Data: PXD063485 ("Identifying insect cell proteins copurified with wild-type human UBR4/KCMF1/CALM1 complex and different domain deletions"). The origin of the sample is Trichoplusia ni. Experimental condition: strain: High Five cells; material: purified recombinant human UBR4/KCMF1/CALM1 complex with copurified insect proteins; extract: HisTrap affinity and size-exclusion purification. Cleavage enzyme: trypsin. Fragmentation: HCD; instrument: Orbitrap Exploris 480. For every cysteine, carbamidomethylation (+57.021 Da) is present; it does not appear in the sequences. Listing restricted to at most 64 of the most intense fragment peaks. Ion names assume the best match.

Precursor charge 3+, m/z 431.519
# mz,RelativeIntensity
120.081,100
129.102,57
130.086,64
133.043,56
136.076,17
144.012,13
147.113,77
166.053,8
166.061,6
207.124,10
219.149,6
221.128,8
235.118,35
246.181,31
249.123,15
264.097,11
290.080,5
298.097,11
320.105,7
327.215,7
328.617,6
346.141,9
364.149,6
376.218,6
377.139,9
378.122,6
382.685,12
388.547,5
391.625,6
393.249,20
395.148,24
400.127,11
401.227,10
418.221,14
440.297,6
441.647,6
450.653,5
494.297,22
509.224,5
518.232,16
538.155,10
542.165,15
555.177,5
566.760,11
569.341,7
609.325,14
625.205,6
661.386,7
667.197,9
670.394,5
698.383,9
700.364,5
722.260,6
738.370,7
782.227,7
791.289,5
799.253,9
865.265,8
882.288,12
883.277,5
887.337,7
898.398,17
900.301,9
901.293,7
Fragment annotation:
y1: 147.113
y2: 246.181
y3: 393.249
y4: 494.297
y5: 609.325
y6: 738.370
y7: 898.398
y8²⁺: 518.232
y9²⁺: 566.760
b3: 395.148
b4: 555.177
b6: 799.253
b6²⁺: 400.127
b7: 900.301
b7²⁺: 450.653
y1-H2O: 129.102
y1-NH3: 130.086
y3-NH3: 376.218
y8-H2O²⁺: 509.224
b3-H2O: 377.139
b7-H2O: 882.288
b7-H2O²⁺: 441.647
a1: 133.043
internal PH-CO: 207.124
internal TF-CO: 221.128
internal PH: 235.118
internal TF: 249.123
internal CE: 290.080
internal HC: 298.097
internal DTF-H2O: 346.141
internal DTF: 364.149
internal HCED: 542.165
immonium F: 120.081
Rank 1: CPHCEDTFVK (prob. 99%)
Modified residues: only the fixed ones; Chemical formula: C54H81N15O18S2; Share of listed intensity explained: 74%; Bond coverage: 9 of 9; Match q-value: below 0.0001; Protein match: Zinc finger protein Xfin-like (LOC113492953, A0A7E5VE32); Location: 1040-1049; Organism: Trichoplusia ni; Measured neutral mass: 1291.535 Da